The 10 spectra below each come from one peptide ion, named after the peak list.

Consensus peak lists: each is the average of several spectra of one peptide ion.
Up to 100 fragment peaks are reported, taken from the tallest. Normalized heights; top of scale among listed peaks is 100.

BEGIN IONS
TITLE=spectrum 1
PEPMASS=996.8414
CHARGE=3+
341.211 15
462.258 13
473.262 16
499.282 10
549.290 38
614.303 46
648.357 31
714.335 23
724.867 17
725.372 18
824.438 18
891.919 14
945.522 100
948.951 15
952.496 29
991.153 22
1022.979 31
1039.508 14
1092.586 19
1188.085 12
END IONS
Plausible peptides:
  IVQASDPLQSMQEINQNFPSIVSSLSR: probable
Monoisotopic mass: 2987.5022 Da
Backbone bonds with an ion: 11 of 26
Ion assignments:
* 341.211 = b3+
* 462.258 = y4+
* 473.262 = y9++
* 499.282 = b5+
* 549.290 = y5+
* 614.303 = b6+
* 648.357 = y6+
* 724.867 = y13++
* 725.372 = y13++ M+1
* 824.438 = b8+
* 945.522 = y9+
* 952.496 = b9+
* 991.153 = precursor-NH3+++
* 1092.586 = y10+
* 1188.085 = y21++

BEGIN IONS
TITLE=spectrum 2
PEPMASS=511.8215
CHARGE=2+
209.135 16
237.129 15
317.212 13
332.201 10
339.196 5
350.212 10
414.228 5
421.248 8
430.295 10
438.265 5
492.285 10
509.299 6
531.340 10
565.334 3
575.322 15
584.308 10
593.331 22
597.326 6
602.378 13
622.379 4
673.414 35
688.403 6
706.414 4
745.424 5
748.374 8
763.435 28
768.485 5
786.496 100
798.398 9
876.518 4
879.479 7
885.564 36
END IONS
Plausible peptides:
  HVIAATIGLK: confident
Monoisotopic mass: 1021.6284 Da
Backbone bonds with an ion: 9 of 9
Ion assignments:
* 209.135 = a2+
* 237.129 = b2+
* 317.212 = y3+
* 332.201 = b3-H2O+
* 350.212 = b3+
* 421.248 = b4+
* 430.295 = y4+
* 492.285 = b5+
* 531.340 = y5+
* 565.334 = a6+
* 575.322 = b6-H2O+
* 593.331 = b6+
* 602.378 = y6+
* 673.414 = y7+
* 688.403 = b7-H2O+
* 706.414 = b7+
* 745.424 = b8-H2O+
* 763.435 = b8+
* 768.485 = y8-H2O+
* 786.496 = y8+
* 876.518 = b9+
* 885.564 = y9+

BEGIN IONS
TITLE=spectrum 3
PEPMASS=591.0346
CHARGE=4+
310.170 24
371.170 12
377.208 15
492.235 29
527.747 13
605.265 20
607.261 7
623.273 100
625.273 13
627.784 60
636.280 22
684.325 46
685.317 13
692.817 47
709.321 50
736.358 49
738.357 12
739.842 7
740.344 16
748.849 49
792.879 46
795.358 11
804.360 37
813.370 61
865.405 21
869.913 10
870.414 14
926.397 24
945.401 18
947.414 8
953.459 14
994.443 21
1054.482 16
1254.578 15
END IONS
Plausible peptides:
  KTFDMIEEIAEKEDKEDYK: confident
Monoisotopic mass: 2360.1094 Da
Backbone bonds with an ion: 10 of 18
Ion assignments:
* 310.170 = y2+
* 377.208 = b3+
* 492.235 = b4+
* 527.747 = y8++
* 605.265 = b5-H2O+
* 623.273 = b5+
* 627.784 = y10++
* 684.325 = y11++
* 736.358 = b6+
* 739.842 = y12-H2O++
* 740.344 = y12-NH3++
* 748.849 = y12++
* 804.360 = y13-H2O++
* 813.370 = y13++
* 865.405 = b7+
* 869.913 = y14++
* 870.414 = y14++ M+1
* 926.397 = y7+
* 994.443 = b8+
* 1054.482 = y8+
* 1254.578 = y10+

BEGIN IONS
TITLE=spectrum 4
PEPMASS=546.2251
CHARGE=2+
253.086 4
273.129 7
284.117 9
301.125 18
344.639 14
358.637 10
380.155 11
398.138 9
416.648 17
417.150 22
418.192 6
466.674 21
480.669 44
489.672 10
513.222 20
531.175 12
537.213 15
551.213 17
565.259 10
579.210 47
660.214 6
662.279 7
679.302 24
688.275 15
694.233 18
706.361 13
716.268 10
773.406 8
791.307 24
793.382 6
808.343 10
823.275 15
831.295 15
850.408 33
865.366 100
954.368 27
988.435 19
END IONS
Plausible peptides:
  HYDYHDEL: confident
Monoisotopic mass: 1090.4356 Da
Backbone bonds with an ion: 6 of 7
Ion assignments:
* 273.129 = a2+
* 301.125 = b2+
* 358.637 = b5++
* 398.138 = b3-H2O+
* 480.669 = b7++
* 513.222 = y4+
* 531.175 = internal DYHD
* 537.213 = precursor-H2O++
* 551.213 = a4+
* 579.210 = b4+
* 688.275 = a5+
* 716.268 = b5+
* 791.307 = y6+
* 831.295 = b6+
* 954.368 = y7+

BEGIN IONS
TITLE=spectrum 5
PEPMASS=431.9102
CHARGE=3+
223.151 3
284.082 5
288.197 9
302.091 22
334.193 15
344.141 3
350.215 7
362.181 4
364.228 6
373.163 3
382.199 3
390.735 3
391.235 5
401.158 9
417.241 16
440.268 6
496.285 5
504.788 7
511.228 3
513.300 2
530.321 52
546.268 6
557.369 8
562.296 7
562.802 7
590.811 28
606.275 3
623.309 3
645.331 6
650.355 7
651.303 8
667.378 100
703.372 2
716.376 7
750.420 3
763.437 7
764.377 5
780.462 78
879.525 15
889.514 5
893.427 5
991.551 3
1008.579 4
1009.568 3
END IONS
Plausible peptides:
  IGDEVLHIELR: confident
Monoisotopic mass: 1292.7089 Da
Backbone bonds with an ion: 9 of 10
Ion assignments:
* 284.082 = internal GDE-H2O
* 288.197 = y2+
* 302.091 = internal GDE
* 334.193 = y5++
* 344.141 = internal DEV
* 350.215 = internal VLH
* 364.228 = internal LHI
* 390.735 = y6++
* 401.158 = internal GDEV
* 417.241 = y3+
* 440.268 = y7++
* 504.788 = y8++
* 513.300 = y4-NH3+
* 530.321 = y4+
* 562.296 = y9++
* 562.802 = y9++ M+1
* 590.811 = y10++
* 650.355 = y5-NH3+
* 667.378 = y5+
* 763.437 = y6-NH3+
* 764.377 = b7+
* 780.462 = y6+
* 879.525 = y7+
* 991.551 = y8-NH3+
* 1008.579 = y8+
* 1009.568 = y8+ M+1

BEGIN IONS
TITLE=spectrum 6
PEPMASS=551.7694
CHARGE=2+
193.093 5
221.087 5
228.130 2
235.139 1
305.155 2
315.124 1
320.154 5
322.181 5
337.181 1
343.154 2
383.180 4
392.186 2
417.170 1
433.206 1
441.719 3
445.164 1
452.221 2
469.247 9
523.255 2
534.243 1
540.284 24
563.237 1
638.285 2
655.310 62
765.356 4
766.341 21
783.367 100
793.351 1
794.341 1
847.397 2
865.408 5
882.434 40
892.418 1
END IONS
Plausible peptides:
  GYVQDAFFR: confident
Monoisotopic mass: 1101.5243 Da
Backbone bonds with an ion: 7 of 8
Ion assignments:
* 193.093 = a2+
* 221.087 = b2+
* 228.130 = internal VQ
* 305.155 = y2-NH3+
* 315.124 = internal QDA
* 320.154 = b3+
* 322.181 = y2+
* 343.154 = internal VQD
* 383.180 = y6-H2O++
* 392.186 = y6++
* 433.206 = y7-NH3++
* 441.719 = y7++
* 452.221 = y3-NH3+
* 469.247 = y3+
* 523.255 = y8++
* 540.284 = y4+
* 563.237 = b5+
* 638.285 = y5-NH3+
* 655.310 = y5+
* 765.356 = y6-H2O+
* 766.341 = y6-NH3+
* 783.367 = y6+
* 865.408 = y7-NH3+
* 882.434 = y7+

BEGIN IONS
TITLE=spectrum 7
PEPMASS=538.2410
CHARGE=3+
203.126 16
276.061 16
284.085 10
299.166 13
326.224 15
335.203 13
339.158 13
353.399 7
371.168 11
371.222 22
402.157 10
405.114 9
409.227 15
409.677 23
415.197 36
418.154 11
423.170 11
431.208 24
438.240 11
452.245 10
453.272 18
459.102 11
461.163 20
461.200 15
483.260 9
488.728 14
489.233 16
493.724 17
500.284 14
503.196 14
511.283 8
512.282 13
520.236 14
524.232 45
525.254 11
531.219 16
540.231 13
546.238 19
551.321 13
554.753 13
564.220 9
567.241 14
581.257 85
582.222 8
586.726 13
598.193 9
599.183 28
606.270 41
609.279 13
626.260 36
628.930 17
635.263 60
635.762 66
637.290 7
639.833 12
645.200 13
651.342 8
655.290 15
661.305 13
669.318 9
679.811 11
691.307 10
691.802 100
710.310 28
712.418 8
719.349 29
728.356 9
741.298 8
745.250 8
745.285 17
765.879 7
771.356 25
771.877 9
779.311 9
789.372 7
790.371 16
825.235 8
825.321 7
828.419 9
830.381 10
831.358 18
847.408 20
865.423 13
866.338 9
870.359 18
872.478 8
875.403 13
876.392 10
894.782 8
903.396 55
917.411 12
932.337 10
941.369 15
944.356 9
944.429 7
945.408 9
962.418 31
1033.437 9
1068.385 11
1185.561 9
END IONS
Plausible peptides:
  KIEQSSDDEGDFSR: probable
Monoisotopic mass: 1611.7013 Da
Backbone bonds with an ion: 6 of 13
Ion assignments:
* 371.222 = b3+
* 409.227 = y3+
* 524.232 = y4+
* 564.220 = y5-NH3+
* 581.257 = y5+
* 710.310 = y6+
* 771.356 = b7-NH3+
* 825.321 = y7+
* 875.403 = a8+
* 876.392 = a8+ M+1
* 903.396 = b8+

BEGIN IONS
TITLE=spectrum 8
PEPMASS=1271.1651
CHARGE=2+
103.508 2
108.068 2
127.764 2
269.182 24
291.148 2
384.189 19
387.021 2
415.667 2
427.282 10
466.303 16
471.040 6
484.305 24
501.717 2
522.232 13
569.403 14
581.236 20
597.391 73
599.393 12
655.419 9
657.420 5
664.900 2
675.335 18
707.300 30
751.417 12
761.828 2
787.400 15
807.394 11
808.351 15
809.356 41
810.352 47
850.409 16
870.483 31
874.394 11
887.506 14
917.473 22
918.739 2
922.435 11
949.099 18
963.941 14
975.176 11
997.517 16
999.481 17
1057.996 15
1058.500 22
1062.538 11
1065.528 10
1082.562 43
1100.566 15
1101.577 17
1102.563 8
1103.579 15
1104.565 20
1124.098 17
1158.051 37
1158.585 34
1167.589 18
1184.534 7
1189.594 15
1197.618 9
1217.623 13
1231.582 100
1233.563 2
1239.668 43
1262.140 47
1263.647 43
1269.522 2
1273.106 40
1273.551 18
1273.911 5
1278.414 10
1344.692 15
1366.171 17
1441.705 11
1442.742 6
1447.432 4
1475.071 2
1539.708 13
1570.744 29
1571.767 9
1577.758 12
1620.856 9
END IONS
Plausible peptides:
  IISLGIGDTTEPIPNVITNAM[+15.9949]AER: confident
Monoisotopic mass: 2540.3156 Da
Backbone bonds with an ion: 13 of 23
Ion assignments:
* 427.282 = b4+
* 466.303 = b5-H2O+
* 484.305 = b5+
* 522.232 = y4+
* 597.391 = b6+
* 707.300 = y6+
* 751.417 = b8-H2O+
* 808.351 = y7+
* 870.483 = b9+
* 963.941 = y18-H2O++
* 1057.996 = y20++
* 1058.500 = y20++ M+1
* 1082.562 = b11-H2O+
* 1100.566 = b11+
* 1101.577 = b11+ M+1
* 1102.563 = b11+ M+2
* 1158.051 = y22++
* 1167.589 = y11-CH4SO+
* 1197.618 = b12+
* 1231.582 = y11+
* 1262.140 = precursor-H2O++
* 1344.692 = y12+
* 1441.705 = y13+
* 1570.744 = y14+
* 1571.767 = y14+ M+1
* 1620.856 = b16+

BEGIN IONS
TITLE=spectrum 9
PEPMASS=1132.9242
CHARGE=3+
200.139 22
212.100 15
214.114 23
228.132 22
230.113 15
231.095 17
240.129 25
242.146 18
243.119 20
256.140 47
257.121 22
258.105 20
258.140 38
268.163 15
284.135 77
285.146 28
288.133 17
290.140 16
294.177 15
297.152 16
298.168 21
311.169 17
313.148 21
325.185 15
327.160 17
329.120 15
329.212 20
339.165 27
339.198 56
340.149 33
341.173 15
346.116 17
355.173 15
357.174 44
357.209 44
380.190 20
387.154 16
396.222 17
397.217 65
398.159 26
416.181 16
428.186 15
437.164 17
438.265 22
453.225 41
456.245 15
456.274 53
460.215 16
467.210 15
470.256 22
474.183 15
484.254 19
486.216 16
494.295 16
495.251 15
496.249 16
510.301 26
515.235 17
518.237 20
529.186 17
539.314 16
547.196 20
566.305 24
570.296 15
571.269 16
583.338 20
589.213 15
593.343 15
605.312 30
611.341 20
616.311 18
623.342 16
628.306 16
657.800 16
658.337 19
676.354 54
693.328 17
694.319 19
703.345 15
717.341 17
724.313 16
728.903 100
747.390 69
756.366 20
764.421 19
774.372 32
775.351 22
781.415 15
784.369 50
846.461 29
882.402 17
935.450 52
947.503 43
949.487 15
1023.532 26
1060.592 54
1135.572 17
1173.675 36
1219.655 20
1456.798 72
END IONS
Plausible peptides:
  GVTVVC[+57.0215]SAGNSGPGAATVVNAAPWILTVAATTIDR: probable
Monoisotopic mass: 3395.7507 Da
Backbone bonds with an ion: 16 of 34
Ion assignments:
* 212.100 = internal GPG
* 240.129 = b3-H2O+
* 242.146 = internal VAA
* 257.121 = internal NAA
* 258.140 = b3+
* 290.140 = y2+
* 297.152 = internal PGAA
* 329.212 = a4+
* 339.198 = b4-H2O+
* 355.173 = internal APW
* 357.209 = b4+
* 397.217 = internal PWI
* 438.265 = b5-H2O+
* 456.274 = b5+
* 460.215 = internal TVVC[+57.0215]
* 510.301 = internal PWIL
* 605.312 = y5+
* 611.341 = internal PWILT
* 616.311 = b6+
* 658.337 = y6-H2O+
* 676.354 = y6+
* 703.345 = b7+
* 728.903 = y13++
* 747.390 = y7+
* 756.366 = b8-H2O+
* 764.421 = y14++
* 774.372 = b8+
* 846.461 = y8+
* 947.503 = y9+
* 1060.592 = y10+
* 1173.675 = y11+
* 1456.798 = y13+

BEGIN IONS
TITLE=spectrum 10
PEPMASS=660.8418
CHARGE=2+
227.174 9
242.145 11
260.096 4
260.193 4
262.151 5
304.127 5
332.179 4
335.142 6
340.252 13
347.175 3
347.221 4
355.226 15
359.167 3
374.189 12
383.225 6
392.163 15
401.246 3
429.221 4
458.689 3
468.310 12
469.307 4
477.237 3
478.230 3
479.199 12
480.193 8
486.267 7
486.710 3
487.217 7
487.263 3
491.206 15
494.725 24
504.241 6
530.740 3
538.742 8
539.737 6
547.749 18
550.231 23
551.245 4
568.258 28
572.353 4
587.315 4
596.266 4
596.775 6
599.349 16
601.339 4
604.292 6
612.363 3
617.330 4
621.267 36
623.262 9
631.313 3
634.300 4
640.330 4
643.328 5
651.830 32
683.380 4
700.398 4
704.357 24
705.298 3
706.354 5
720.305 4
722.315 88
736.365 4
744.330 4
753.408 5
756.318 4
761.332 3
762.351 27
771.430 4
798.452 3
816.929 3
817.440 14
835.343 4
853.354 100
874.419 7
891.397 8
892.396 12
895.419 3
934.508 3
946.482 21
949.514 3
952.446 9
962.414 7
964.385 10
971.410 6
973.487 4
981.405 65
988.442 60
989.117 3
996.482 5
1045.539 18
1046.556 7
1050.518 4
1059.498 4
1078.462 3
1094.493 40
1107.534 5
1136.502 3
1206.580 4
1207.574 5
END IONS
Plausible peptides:
  ILIQMTAASGC[+57.0215]R: confident
Monoisotopic mass: 1319.6690 Da
Backbone bonds with an ion: 10 of 11
Ion assignments:
* 227.174 = b2+
* 242.145 = internal IQ
* 304.127 = internal MTA
* 335.142 = y2+
* 340.252 = b3+
* 355.226 = internal LIQ
* 392.163 = y3+
* 468.310 = b4+
* 469.307 = b4+ M+1
* 479.199 = y4+
* 486.267 = internal LIQM
* 487.263 = internal LIQM M+1
* 491.206 = y9++
* 538.742 = y10-H2O++
* 547.749 = y10++
* 550.231 = y5+
* 599.349 = b5+
* 604.292 = y11++
* 621.267 = y6+
* 651.830 = precursor-H2O++
* 683.380 = b6-NH3+
* 700.398 = b6+
* 705.298 = y7-NH3+
* 722.315 = y7+
* 753.408 = b7-H2O+
* 771.430 = b7+
* 835.343 = y8-H2O+
* 853.354 = y8+
* 964.385 = y9-NH3+
* 981.405 = y9+
* 1094.493 = y10+
* 1207.574 = y11+

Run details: Biological source: Zea mays. The fragments were produced by CID.